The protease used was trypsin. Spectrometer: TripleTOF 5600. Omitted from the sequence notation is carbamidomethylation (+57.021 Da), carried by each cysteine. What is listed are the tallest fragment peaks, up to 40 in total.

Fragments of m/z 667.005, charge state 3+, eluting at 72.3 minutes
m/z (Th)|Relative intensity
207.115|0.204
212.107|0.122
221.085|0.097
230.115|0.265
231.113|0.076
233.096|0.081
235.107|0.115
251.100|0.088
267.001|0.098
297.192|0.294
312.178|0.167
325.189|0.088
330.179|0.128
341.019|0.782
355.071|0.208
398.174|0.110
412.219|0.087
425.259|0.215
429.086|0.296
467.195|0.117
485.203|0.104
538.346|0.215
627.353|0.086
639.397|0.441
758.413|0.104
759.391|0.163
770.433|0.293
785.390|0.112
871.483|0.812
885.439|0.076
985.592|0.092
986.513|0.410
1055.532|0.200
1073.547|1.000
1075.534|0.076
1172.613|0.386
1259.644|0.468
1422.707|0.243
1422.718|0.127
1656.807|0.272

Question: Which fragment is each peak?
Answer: 207.115 is internal SF-CO | 212.107 is b3-H2O+ | 230.115 is b3+ | 233.096 is internal TM | 235.107 is internal SF | 312.178 is y2+ | 325.189 is b4-H2O+ | 398.174 is internal SFY | 412.219 is b5-H2O+ | 425.259 is y3+ | 485.203 is internal SFYS | 538.346 is y4+ | 639.397 is y5+ | 770.433 is y6+ | 785.390 is y13++ | 871.483 is y7+ | 885.439 is y15++ | 986.513 is y8+ | 1055.532 is y9-H2O+ | 1073.547 is y9+ | 1172.613 is y10+ | 1259.644 is y11+ | 1422.707 is y12+ | 1656.807 is y14+

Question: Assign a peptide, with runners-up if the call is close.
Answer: {"AGTLSFYSVSDTMTLLHR": "almost certain"}

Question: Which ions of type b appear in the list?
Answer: b3.

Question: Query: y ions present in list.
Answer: y2, y3, y4, y5, y6, y7, y8, y9, y10, y11, y12, y13, y14 and y15.